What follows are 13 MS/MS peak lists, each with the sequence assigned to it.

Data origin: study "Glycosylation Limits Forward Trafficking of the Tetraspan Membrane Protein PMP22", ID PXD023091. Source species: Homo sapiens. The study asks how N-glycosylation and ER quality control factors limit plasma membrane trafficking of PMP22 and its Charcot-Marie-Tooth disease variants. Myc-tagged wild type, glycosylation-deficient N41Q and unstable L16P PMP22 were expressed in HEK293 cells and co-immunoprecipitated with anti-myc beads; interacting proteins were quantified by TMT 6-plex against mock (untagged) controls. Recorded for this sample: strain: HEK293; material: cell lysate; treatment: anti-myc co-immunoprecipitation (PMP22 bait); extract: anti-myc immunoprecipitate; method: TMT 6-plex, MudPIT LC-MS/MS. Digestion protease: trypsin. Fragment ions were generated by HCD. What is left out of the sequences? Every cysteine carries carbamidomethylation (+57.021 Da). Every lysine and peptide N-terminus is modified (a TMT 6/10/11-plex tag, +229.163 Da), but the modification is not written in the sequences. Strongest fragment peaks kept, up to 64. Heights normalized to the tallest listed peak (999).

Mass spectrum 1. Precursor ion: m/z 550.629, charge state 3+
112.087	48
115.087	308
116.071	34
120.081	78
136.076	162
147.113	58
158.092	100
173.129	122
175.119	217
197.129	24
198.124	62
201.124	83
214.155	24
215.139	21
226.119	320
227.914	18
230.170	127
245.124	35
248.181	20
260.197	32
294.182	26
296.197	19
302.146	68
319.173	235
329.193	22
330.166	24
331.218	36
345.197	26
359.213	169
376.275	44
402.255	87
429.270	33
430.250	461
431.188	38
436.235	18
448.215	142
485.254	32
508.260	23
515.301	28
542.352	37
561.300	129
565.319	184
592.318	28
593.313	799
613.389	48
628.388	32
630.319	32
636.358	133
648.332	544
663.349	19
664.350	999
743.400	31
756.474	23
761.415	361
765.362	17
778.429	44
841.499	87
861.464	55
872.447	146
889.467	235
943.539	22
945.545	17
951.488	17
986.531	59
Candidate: EAYAPQISLEGSR
How sure: 99%
Lower-ranked matches: none
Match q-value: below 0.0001 | Species: Homo sapiens
Peak annotations: imm(R-NH3) 112.087, imm(Y) 136.076, y1-NH3 158.092, internal IS-CO 173.129, y1 175.119, internal PQ-CO 198.124, internal IS 201.124, internal PQ 226.119, whole tag 230.170, y2-NH3 245.124, y3-NH3 302.146, y3 319.173, internal SLE 330.166, a1 331.218, b1 359.213, a2 402.255, b2 430.250, y4-NH3 431.188, y8-H2O++ 436.235, y4 448.215, y9-NH3++ 485.254, y5 561.300, a3 565.319, b3 593.313, y6-H2O 630.319, a4 636.358, y6 648.332, b4 664.350, b5-H2O 743.400, a6 861.464, b6 889.467, y9 986.531

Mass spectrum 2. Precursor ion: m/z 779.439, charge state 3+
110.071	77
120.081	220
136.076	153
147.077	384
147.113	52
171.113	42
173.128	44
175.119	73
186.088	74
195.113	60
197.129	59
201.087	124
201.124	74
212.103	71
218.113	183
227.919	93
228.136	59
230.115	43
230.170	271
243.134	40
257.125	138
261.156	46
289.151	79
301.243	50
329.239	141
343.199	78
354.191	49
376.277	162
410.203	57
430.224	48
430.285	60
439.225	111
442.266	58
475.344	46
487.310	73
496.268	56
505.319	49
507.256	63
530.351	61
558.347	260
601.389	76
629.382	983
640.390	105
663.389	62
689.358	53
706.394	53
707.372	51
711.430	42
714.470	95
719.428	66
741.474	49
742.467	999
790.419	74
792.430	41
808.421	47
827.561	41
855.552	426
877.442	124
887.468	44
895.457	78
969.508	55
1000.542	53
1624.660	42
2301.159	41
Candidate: VTGAALIPPPGGTSLTSLGQAAQ
How sure: 90%
Lower-ranked matches: none
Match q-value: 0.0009 | Species: Homo sapiens
Peak annotations: y1 147.077, internal LG 171.113, internal SL-CO 173.128, internal GQ 186.088, internal PP 195.113, y2-NH3 201.087, internal SL 201.124, internal PGG 212.103, y2 218.113, internal TGA 230.115, whole tag 230.170, internal GQA 257.125, y3 289.151, a1 301.243, b1 329.239, internal PPGGT 410.203, b2 430.285, b3 487.310, internal PPPGGT 507.256, a4 530.351, b4 558.347, a5 601.389, b5 629.382, a6 714.470, b6 742.467, a7 827.561, b7 855.552

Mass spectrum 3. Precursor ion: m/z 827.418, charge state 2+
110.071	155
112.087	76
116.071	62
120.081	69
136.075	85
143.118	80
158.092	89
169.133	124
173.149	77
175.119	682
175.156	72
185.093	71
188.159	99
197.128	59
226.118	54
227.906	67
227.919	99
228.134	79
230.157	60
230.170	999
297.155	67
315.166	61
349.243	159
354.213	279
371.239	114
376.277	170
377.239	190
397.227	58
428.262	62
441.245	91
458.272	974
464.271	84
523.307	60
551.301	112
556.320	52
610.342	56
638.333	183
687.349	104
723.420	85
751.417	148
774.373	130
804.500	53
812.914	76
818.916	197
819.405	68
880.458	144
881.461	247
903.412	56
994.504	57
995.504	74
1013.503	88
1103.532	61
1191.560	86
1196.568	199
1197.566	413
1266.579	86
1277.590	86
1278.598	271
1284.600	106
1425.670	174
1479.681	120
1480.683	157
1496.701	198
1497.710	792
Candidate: FSSSIENSDSPVR
How sure: 99%
Lower-ranked matches: none
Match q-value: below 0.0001 | Species: Homo sapiens
Peak annotations: imm(R-NH3) 112.087, imm(F) 120.081, y1-NH3 158.092, internal PV-CO 169.133, y1 175.119, internal SP 185.093, internal PV 197.128, whole tag 230.170, a1 349.243, y3-NH3 354.213, y3 371.239, b1 377.239, y4-NH3 441.245, y4 458.272, b2 464.271, a3 523.307, b3 551.301, a4 610.342, b4 638.333, a5 723.420, b5 751.417, y7 774.373, b6 880.458, y8 903.412, b7 994.504, y10 1103.532, b9 1196.568, b10-NH3 1266.579, y12 1277.590

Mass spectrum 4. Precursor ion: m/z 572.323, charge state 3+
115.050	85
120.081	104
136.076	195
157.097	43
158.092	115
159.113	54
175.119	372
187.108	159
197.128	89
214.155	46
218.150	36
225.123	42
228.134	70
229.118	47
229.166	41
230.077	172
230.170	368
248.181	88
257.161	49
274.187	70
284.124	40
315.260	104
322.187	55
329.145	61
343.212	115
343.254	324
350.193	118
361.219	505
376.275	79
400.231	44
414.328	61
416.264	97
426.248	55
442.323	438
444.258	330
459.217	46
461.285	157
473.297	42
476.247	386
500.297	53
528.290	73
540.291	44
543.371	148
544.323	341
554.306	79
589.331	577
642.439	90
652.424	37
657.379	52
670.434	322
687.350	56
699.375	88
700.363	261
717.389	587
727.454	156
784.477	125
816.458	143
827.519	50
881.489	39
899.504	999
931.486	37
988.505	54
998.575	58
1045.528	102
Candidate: LVEVGGDVQLDSVR
How sure: 99%
Lower-ranked matches: none
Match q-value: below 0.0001 | Species: Homo sapiens
Peak annotations: internal GG 115.050, internal VG 157.097, y1-NH3 158.092, internal SV-CO 159.113, y1 175.119, internal SV 187.108, internal VQ 228.134, internal VE 229.118, internal GGD 230.077, whole tag 230.170, y2-NH3 257.161, y2 274.187, a1 315.260, internal VGGD 329.145, y3-H2O 343.212, b1 343.254, y6-H2O++ 350.193, y3 361.219, a2 414.328, b2 442.323, y4-NH3 459.217, y4 476.247, a3 543.371, y5 589.331, a4 642.439, b4-H2O 652.424, b4 670.434, y6-H2O 699.375, y6-NH3 700.363, y6 717.389, b5 727.454, b6 784.477, y7 816.458, b7-H2O 881.489, b7 899.504, y8 931.486, y9 988.505, b8 998.575, y10 1045.528

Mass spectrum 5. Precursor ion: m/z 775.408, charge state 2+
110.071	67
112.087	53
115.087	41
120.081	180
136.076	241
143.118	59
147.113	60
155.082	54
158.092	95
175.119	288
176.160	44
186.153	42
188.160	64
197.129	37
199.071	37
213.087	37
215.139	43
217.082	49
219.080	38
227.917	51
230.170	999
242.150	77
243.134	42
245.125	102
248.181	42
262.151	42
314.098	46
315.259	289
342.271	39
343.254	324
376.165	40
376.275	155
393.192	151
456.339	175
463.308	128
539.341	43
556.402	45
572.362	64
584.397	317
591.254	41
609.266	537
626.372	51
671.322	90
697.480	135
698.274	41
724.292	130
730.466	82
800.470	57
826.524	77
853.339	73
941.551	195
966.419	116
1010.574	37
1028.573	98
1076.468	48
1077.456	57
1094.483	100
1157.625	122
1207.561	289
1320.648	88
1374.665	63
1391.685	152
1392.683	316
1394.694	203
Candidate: ILQIEDSEMSR
How sure: 99%
Lower-ranked matches: none
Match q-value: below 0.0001 | Species: Homo sapiens
Peak annotations: imm(R-NH3) 112.087, y1-NH3 158.092, y1 175.119, internal SE-H2O 199.071, internal IE-CO 215.139, internal SE 217.082, internal MS 219.080, whole tag 230.170, internal LQ 242.150, internal IE 243.134, y2-NH3 245.125, y2 262.151, a1 315.259, b1 343.254, y3-NH3 376.165, y3 393.192, b2 456.339, a3 556.402, b3 584.397, y5-H2O 591.254, y5 609.266, b4 697.480, y6 724.292, b5 826.524, y7 853.339, b6 941.551, y8 966.419, b7-H2O 1010.574, y9-H2O 1076.468, y9-NH3 1077.456, y9 1094.483, b8 1157.625, y10 1207.561

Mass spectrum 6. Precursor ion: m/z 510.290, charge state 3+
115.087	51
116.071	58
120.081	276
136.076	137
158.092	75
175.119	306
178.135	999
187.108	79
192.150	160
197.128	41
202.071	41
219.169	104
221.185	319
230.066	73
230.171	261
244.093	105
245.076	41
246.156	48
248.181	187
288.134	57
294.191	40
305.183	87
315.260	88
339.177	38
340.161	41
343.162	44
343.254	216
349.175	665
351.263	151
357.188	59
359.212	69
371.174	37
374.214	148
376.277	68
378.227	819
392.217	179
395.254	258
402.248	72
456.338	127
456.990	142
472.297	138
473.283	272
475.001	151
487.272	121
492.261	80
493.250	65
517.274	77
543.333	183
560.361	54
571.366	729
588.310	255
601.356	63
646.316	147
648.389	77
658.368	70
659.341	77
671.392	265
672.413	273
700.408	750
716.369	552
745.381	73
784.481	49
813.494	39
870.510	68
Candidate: EIAQLVEDVQR
How sure: 90%
Lower-ranked matches: none
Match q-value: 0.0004 | Species: Homo sapiens
Peak annotations: y1-NH3 158.092, y1 175.119, whole tag 230.171, b1 359.212, y3 402.248, b2 472.297, y4 517.274, b3 543.333, y5 646.316, b4 671.392, y6 745.381, b5 784.481

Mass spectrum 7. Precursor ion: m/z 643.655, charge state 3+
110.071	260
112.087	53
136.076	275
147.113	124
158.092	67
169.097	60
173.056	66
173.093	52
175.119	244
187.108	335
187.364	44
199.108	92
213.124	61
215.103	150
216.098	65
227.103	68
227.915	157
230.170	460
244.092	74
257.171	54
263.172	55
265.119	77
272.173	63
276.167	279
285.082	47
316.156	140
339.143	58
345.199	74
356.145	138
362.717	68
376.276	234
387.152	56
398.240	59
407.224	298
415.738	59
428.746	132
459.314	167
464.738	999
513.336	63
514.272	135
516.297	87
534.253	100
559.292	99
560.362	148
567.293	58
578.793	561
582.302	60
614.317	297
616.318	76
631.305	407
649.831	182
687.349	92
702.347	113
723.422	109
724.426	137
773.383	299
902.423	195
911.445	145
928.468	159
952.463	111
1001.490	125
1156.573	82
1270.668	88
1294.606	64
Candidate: RPSQDDVEAAPEETR
How sure: 99%
Lower-ranked matches: none
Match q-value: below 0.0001 | Species: Homo sapiens
Peak annotations: imm(R-NH3) 112.087, y1-NH3 158.092, internal AP 169.097, y1 175.119, internal DV-CO 187.108, internal PE-CO 199.108, internal DV 215.103, internal SQ 216.098, internal PE 227.103, whole tag 230.170, internal QD 244.092, y2 276.167, y5++ 316.156, internal PEE 356.145, b5++ 407.224, b6++ 464.738, b7++ 514.272, y4 534.253, b8++ 578.793, b9++ 614.317, y5 631.305, b10++ 649.831, y6 702.347, y7 773.383, y8 902.423, b6-NH3 911.445, b6 928.468, y9 1001.490, b8 1156.573

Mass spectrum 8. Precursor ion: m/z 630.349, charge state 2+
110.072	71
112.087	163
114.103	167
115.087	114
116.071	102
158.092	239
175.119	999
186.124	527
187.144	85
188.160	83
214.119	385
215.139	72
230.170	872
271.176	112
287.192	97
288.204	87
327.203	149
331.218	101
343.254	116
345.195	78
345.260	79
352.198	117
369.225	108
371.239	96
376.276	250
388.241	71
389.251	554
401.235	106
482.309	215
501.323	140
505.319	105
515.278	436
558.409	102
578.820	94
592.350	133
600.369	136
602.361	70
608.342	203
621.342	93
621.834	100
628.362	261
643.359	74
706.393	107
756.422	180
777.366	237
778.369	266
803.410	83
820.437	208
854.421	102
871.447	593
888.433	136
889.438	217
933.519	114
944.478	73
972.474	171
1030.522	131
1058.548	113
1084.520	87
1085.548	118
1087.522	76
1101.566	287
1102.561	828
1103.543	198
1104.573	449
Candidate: GNNLQDTLR
How sure: 99%
Lower-ranked matches: none
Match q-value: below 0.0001 | Species: Homo sapiens
Peak annotations: imm(R-NH3) 112.087, y1-NH3 158.092, y1 175.119, whole tag 230.170, y2-NH3 271.176, b1 287.192, y2 288.204, y3-H2O 371.239, y3 389.251, b2 401.235, b3 515.278, a4 600.369, prec-H2O++ 621.342, prec-NH3++ 621.834, b4 628.362, b5 756.422, b6-NH3 854.421, b6 871.447

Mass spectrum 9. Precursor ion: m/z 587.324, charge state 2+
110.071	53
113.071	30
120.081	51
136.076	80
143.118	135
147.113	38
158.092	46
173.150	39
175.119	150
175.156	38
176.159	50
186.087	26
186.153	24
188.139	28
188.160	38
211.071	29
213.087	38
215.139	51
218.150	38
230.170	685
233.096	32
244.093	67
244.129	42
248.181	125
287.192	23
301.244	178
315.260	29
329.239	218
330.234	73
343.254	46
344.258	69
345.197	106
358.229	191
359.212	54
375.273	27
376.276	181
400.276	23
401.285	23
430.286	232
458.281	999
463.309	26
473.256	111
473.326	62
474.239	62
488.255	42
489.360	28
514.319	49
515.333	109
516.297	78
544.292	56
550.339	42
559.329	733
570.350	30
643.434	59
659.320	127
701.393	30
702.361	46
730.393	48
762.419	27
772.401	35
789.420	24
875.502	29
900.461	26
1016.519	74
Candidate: AGDADLQVR
How sure: 90%
Lower-ranked matches: none
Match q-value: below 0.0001 | Species: Homo sapiens
Peak annotations: y1-NH3 158.092, y1 175.119, whole tag 230.170, a2 330.234, b2 358.229, b3 473.256, y4 515.333, a4 516.297, b4 544.292, b5 659.320, y6 701.393, b6 772.401, b7 900.461

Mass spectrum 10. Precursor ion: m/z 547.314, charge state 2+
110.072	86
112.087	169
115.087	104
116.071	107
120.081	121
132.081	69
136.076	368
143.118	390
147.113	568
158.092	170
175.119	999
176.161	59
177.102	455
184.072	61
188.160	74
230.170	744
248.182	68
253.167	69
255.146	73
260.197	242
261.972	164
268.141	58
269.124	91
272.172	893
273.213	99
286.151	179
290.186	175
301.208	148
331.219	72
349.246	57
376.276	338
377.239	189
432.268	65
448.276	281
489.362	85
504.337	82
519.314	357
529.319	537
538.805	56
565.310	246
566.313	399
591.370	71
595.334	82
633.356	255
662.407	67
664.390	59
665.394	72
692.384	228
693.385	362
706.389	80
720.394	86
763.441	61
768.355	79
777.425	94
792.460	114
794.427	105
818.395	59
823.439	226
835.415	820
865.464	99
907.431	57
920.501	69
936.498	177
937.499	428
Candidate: AIDYVQR
How sure: 95%
Lower-ranked matches: none
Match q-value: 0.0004 | Species: Homo sapiens
Peak annotations: imm(R-NH3) 112.087, imm(Y) 136.076, y1-NH3 158.092, y1 175.119, whole tag 230.170, a1 273.213, y2-NH3 286.151, b1 301.208, b3 529.319, prec-NH3++ 538.805, y4 565.310, a4 664.390, b4 692.384

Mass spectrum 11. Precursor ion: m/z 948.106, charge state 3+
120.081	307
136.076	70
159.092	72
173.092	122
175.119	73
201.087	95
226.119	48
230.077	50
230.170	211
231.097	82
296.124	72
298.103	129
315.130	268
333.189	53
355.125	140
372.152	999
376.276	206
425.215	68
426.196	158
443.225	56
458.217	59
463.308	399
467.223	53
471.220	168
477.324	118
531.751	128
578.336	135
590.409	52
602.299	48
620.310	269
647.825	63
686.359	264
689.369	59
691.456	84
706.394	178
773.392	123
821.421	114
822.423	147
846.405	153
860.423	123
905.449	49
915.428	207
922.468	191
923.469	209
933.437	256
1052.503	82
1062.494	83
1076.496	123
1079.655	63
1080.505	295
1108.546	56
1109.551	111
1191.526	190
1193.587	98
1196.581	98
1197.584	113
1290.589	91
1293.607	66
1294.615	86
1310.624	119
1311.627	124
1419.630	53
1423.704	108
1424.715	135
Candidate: ESSSPESFITEEVDESSSPQQGTR
How sure: 99%
Lower-ranked matches: none
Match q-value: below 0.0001 | Species: Homo sapiens
Peak annotations: imm(F) 120.081, y1 175.119, whole tag 230.170, y3 333.189, b4-H2O 602.299, b4 620.310, y6 686.359, y7 773.392, b6 846.405, y8 860.423, b7-H2O 915.428, b7 933.437, b8-H2O 1062.494, y10 1076.496, b8 1080.505, y11 1191.526, b9 1193.587, y12 1290.589, y13 1419.630

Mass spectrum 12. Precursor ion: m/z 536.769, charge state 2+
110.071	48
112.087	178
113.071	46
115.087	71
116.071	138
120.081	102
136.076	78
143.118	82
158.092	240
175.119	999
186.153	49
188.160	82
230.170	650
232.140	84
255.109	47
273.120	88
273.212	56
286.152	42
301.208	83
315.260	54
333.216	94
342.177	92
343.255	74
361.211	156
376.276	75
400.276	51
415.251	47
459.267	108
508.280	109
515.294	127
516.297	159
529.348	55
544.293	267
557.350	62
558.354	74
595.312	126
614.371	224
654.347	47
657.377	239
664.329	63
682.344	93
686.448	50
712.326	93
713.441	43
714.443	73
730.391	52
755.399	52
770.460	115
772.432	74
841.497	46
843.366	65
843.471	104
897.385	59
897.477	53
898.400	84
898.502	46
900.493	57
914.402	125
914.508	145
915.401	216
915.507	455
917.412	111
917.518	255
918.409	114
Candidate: MFSSTDR
How sure: 99%
Lower-ranked matches: none
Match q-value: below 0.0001 | Species: Homo sapiens
Peak annotations: imm(R-NH3) 112.087, imm(F) 120.081, y1-NH3 158.092, y1 175.119, whole tag 230.170, y2-NH3 273.120, a1 333.216, b1 361.211, b2 508.280, b3 595.312, a4 654.347, b4-H2O 664.329, b4 682.344, y6 712.326

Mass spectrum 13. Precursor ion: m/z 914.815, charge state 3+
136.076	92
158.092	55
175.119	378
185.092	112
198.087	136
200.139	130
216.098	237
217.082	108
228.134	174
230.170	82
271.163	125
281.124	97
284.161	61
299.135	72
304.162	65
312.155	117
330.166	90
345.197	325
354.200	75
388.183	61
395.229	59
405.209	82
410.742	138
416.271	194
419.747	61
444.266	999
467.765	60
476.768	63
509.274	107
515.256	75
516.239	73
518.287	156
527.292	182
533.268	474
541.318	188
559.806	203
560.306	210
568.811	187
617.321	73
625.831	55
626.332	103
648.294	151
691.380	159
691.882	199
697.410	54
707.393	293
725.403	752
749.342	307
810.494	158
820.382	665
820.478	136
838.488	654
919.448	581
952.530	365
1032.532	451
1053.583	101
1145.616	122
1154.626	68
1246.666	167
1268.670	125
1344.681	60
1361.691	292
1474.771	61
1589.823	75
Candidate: DVPPSINTTNIDTLLVATDQTER
How sure: 99%
Lower-ranked matches: none
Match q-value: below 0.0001 | Species: Homo sapiens
Peak annotations: y1-NH3 158.092, y1 175.119, internal PS 185.092, internal NT-H2O 198.087, internal IN-CO 200.139, internal NT 216.098, internal DT 217.082, internal IN 228.134, whole tag 230.170, y2 304.162, internal IDT-H2O 312.155, internal IDT 330.166, b1 345.197, y3-NH3 388.183, internal PPSI 395.229, y3 405.209, a2 416.271, b2 444.266, internal PPSIN 509.274, y4-H2O 515.256, y4-NH3 516.239, y4 533.268, b3 541.318, y5 648.294, a5 697.410, b5-H2O 707.393, b5 725.403, y6 749.342, a6 810.494, y7 820.382, b6-H2O 820.478, b6 838.488, y8 919.448, b7 952.530, y9 1032.532, b8 1053.583, y10 1145.616, b9 1154.626, y11 1246.666, b10 1268.670, y12 1361.691, y13 1474.771